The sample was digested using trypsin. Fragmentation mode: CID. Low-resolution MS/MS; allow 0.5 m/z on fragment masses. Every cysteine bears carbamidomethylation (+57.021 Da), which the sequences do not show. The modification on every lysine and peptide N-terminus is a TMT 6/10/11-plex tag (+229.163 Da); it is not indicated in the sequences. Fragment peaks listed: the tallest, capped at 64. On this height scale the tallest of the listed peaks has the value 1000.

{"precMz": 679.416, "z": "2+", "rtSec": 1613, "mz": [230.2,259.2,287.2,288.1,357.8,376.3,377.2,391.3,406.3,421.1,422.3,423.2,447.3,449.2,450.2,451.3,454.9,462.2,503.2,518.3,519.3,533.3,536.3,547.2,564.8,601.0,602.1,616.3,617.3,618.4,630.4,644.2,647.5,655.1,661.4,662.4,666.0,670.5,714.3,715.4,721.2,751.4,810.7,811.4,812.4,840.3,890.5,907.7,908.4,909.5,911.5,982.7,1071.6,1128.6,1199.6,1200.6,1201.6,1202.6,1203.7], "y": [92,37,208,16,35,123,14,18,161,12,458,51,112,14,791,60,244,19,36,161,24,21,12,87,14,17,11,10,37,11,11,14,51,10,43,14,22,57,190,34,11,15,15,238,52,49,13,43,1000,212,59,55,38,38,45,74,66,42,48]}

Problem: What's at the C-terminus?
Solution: K (lysine).

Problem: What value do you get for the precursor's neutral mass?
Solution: 1356.817 Da, from (m/z − 1.00728) × 2.

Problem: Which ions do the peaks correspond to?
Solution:
376.3: y1
447.3: y2
518.3: y3
617.3: y4
714.3: y5
357.8: y5++
811.4: y6
406.3: y6++
908.4: y7
454.9: y7++
1071.6: y8
287.2: b1
450.2: b2
547.2: b3
840.3: b6
911.5: b7
982.7: b8
259.2: a1
422.3: a2
670.5: prec-H2O++
377.2: y1 isotope
451.3: b2 isotope
618.4: y4 isotope
715.4: y5 isotope
909.5: y7 isotope

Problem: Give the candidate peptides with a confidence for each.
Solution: {"GYPPPVAAK": 0.99}

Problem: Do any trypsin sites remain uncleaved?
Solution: Count: 0.

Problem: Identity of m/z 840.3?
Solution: At m/z 840.3: b6, corresponding to the first 6 residues (GYPPPV), charge 1+.

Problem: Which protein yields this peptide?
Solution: Tight junction protein 2 (TJP2, Q9UDY2), residues 1034 to 1042.

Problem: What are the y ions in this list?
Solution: y1, y2, y3, y4, y5, y6, y7 and y8.